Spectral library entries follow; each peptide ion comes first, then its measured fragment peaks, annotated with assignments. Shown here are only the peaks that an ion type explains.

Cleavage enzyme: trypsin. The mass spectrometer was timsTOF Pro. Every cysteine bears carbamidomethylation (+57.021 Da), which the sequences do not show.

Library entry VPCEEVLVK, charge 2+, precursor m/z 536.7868
246.177 7 y2
359.261 14 y3
458.330 12 y4
487.256 36 y8(2+)
587.247 40 a5
587.377 35 y5
615.241 100 b5
714.325 8 b6
716.415 21 y6
876.443 36 y7
How sure: near certain

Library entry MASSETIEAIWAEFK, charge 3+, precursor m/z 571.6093
290.113 14 b3
294.181 13 y2
371.210 15 int AIW
387.164 42 int WAE
405.210 16 y3-H2O
423.220 12 y3
442.242 15 int AIWA
476.248 8 y4-H2O
478.199 12 a5
488.249 6 y8-H2O(2+)
494.260 66 y4
506.190 20 b5
534.233 16 int WAEF
579.242 8 a6
589.228 51 b6-H2O
607.236 21 b6
662.329 8 y5-H2O
680.340 100 y5
692.329 7 a7
702.309 24 b7-H2O
720.324 15 b7
793.423 35 y6
864.465 25 y7
993.500 17 y8
How sure: near certain